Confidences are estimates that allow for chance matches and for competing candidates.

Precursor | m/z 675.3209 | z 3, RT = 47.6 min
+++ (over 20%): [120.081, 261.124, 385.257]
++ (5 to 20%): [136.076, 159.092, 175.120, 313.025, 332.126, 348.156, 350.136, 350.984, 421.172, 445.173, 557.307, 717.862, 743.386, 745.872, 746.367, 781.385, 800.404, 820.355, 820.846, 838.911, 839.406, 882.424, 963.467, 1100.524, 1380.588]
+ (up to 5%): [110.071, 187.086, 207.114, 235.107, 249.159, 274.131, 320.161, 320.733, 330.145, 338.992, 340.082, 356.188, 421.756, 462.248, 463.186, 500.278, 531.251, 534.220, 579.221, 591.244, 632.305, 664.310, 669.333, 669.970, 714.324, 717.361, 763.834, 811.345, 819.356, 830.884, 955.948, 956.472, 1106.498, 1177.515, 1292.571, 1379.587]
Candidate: (+42.01)-AFSDAGPHVHYGWGDPIR (almost certain)
Chemical formula: C93H126N26O26
Cleavages seen: 14 of 17
Species: Homo sapiens
Stretches of unproven order: P7-V9, P16-I17
Marked peaks: Imm-H (110.07), Imm-F (120.08), Imm-Y (136.08), Imm-W (159.09), y1 (175.12), internal FS-CO (207.11), internal FS (235.11), b2 (261.12), a3 (320.16), b3-H2O (330.15), internal FSD-H2O (332.13), b3 (348.16), internal FSD (350.14), y3 (385.26), internal FSDA (421.17), b4-H2O (445.17), b4 (463.19), y4 (500.28), b10++ (531.25), b5 (534.22), y5 (557.31), b6 (591.24), y12++ (717.36), y6 (743.39), y13++ (745.87), y13++ isotope (746.37), y14++ (781.39), y7 (800.40), b15-H2O++ (811.35), b15++ (820.36), y15++ (838.91), y15++ isotope (839.41), y16++ (882.42), y17++ (955.95), y8 (963.47), y9 (1100.52)

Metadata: The sample analysed here came from Homo sapiens. Fragmentation by HCD.